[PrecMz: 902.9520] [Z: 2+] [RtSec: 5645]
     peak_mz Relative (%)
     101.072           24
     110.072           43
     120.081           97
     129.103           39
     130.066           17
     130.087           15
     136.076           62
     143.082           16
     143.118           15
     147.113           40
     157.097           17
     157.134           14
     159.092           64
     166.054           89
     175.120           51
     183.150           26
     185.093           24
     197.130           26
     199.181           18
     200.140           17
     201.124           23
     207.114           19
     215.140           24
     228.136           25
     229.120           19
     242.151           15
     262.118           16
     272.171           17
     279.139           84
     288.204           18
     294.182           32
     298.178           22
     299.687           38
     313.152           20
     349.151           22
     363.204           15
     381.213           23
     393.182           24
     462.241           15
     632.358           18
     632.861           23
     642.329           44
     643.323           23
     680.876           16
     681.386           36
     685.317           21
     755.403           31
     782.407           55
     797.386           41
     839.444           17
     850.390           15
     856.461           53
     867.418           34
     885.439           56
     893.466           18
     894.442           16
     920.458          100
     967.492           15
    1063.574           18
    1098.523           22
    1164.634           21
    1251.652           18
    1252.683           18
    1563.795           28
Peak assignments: y1 +M[Oxidation] = 166.054, y2 +L = 279.139, y3 +N = 393.182, y8 = 920.458, b2 +SP = 185.093, b3 +I = 298.178, b7 = 685.317, b9 +LS = 885.439, y2-CH4SO = 215.140, y8-CH4SO = 856.461, b4-H2O = 381.213, b9-H2O = 867.418, a2 = 157.097, p-NH3 2+ = 894.442, PPV internal = 294.182, SFN internal = 349.151, PPVSFN internal = 642.329, imm(F) = 120.081
Interpretation: SPITGNDLSPPVSFNLM[Oxidation]
Estimated confidence: probable, 90%
Other candidates: -
Modified residues: oxidation on M17
Bonds covered: 7 of 16
Species: Homo sapiens
Observed mass: 1803.889 Da
Residues whose order the peaks leave open: S1-P2, T4-D7, L8-S9, P10-F14

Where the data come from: The sample was sourced from Homo sapiens. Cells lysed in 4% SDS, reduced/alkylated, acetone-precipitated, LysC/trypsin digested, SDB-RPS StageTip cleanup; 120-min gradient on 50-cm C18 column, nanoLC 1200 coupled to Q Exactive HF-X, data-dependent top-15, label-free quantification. Digested with trypsin. Fragmentation used: HCD.